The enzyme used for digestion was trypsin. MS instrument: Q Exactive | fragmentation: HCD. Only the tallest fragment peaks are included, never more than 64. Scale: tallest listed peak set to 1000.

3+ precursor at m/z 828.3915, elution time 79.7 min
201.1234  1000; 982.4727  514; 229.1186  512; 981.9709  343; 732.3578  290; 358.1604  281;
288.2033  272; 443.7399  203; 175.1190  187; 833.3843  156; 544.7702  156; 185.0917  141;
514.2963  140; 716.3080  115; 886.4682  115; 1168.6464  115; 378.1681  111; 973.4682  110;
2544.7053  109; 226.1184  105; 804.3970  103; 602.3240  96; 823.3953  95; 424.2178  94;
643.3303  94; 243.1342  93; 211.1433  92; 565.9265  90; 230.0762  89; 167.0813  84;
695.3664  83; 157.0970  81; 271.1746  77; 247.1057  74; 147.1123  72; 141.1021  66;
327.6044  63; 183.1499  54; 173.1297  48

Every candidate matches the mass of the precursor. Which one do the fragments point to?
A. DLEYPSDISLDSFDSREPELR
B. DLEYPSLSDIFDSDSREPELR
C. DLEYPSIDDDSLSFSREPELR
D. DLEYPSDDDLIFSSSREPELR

Option: B; peptide: DLEYPSLSDIFDSDSREPELR. b and y ion matches: 10 for A, 12 for B, 10 for C and 9 for D.

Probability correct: 0.99
Explained peaks:
y1 +R: 175.12
y2 +L: 288.20
y4 +PE: 514.30
y5 +E: 643.33
y7 +SR: 886.47
y7²⁺: 443.74
y9²⁺ +SD: 544.77
y12²⁺ +IFD: 732.36
y14²⁺ +SD: 833.38
y17²⁺ +PSL: 981.97
b2 +DL: 229.12
b3 +E: 358.16
y2-NH3: 271.17
y17-NH3²⁺: 973.47
a2: 201.12
int(PS-CO): 157.10
int(PS-H2O): 167.08
int(PS): 185.09
int(LE): 243.13
y17²⁺ isotope: 982.47